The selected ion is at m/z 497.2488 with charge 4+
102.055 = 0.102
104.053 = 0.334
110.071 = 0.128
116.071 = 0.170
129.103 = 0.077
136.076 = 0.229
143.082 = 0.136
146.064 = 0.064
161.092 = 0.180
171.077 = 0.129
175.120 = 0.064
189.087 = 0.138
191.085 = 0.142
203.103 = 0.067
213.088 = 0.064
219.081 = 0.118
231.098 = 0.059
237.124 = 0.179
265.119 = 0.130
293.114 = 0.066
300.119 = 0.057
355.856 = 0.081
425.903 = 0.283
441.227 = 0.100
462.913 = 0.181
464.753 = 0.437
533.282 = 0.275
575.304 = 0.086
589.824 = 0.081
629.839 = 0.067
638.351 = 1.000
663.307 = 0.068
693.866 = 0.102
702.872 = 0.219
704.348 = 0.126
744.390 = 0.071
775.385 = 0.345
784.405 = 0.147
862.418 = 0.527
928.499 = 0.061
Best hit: STETYEPIHPETVGNRR (prob. 0.99)
Molecular formula: C84H132N26O30; Monoisotopic mass: 1984.9603 Da; Precursor mass error: +2.9 ppm; Intensity explained: 63%; Bonds covered: 8 of 16; Source protein: Putative (R)-citramalate synthase CimA (cimA, Q6LYH3); Residues: 293-309; Measured neutral mass: 1984.966 Da
Fragment assignments:
102.055 = 0.102 imm. E
104.053 = 0.334 n/a
110.071 = 0.128 imm. H
116.071 = 0.170 n/a
129.103 = 0.077 n/a
136.076 = 0.229 imm. Y
143.082 = 0.136 n/a
146.064 = 0.064 n/a
161.092 = 0.180 a2
171.077 = 0.129 b2-H2O
175.120 = 0.064 y1
189.087 = 0.138 b2
191.085 = 0.142 n/a
203.103 = 0.067 internal TE-CO
213.088 = 0.064 internal TE-H2O
219.081 = 0.118 n/a
231.098 = 0.059 internal TE
237.124 = 0.179 internal TY-CO
265.119 = 0.130 internal TY
293.114 = 0.066 internal YE
300.119 = 0.057 b3-H2O
355.856 = 0.081 y9+++
425.903 = 0.283 y11+++
441.227 = 0.100 n/a
462.913 = 0.181 n/a
464.753 = 0.437 y8++
533.282 = 0.275 y9++
575.304 = 0.086 n/a
589.824 = 0.081 y10++
629.839 = 0.067 y11-NH3++
638.351 = 1.000 y11++
663.307 = 0.068 n/a
693.866 = 0.102 y12-H2O++
702.872 = 0.219 y12++
704.348 = 0.126 n/a
744.390 = 0.071 n/a
775.385 = 0.345 n/a
784.405 = 0.147 y13++
862.418 = 0.527 n/a
928.499 = 0.061 y8

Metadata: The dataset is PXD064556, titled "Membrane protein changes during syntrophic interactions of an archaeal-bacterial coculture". The study's record names Nitratidesulfovibrio vulgaris str. Hildenborough and Methanococcus maripaludis S2. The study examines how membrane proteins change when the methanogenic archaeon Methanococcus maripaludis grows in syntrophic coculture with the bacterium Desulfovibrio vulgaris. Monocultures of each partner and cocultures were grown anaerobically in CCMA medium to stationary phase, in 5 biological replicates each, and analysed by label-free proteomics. Recorded for this sample: treatment: monoculture; material: whole cells; medium: CCMA medium, anaerobic, 37 °C; time: stationary phase. Proteins were subjected to digestion with trypsin. Peptides were fragmented with HCD and the spectra were recorded on Orbitrap Exploris 480.